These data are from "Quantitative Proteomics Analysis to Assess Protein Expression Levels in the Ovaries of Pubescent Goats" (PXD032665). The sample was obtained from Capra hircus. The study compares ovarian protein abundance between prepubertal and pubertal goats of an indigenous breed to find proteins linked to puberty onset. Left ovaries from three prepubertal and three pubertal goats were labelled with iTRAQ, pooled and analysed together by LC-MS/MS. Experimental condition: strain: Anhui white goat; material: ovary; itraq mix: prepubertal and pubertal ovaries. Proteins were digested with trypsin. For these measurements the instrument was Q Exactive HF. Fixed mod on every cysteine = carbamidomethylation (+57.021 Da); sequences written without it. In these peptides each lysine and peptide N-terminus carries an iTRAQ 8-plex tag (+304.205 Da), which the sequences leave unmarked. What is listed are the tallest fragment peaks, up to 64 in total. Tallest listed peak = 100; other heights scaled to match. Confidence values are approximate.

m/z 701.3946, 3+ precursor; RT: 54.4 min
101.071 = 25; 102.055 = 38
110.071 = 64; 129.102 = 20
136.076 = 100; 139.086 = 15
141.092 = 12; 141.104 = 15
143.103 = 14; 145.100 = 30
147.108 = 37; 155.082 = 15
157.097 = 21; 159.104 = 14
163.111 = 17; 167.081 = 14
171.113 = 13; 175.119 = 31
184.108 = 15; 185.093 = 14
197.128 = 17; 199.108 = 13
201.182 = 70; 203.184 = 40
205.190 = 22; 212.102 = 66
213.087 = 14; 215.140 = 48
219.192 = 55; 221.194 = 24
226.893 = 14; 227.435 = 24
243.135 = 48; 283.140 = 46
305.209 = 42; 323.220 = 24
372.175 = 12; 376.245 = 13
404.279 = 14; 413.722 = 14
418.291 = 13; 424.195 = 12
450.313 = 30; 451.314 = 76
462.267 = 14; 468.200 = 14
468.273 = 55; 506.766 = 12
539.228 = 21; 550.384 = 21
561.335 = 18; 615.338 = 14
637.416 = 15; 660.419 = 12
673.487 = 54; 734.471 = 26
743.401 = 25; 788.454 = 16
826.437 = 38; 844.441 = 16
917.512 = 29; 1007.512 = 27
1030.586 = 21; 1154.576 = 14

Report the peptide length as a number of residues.
It has 12 residues.

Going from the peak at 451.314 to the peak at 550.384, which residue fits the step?
Between the peaks lies a gap of 99.070, matching valine (V), for which the residue mass is 99.068.

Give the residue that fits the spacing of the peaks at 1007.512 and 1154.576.
That is a gap of 147.064, so it matches phenylalanine (F) (residue mass 147.068).

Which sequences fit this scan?
YFQTYFLTPSVK (prob. 99%)

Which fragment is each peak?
{"101.071": "imm(Q)", "136.076": "imm(Y)", "305.209": "whole tag", "451.314": "y1+", "468.273": "b1+", "550.384": "y2+", "615.338": "b2+", "637.416": "y3+", "734.471": "y4+", "743.401": "b3+", "826.437": "b4-H2O+", "844.441": "b4+", "1007.512": "b5+", "1154.576": "b6+"}

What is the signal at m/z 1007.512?
m/z 1007.512, ion b5+, the first 5 residues (YFQTY), charge 1+.

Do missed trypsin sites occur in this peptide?
None.

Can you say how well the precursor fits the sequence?
The mass error is -4.3 ppm, as the calculated m/z is 701.3976.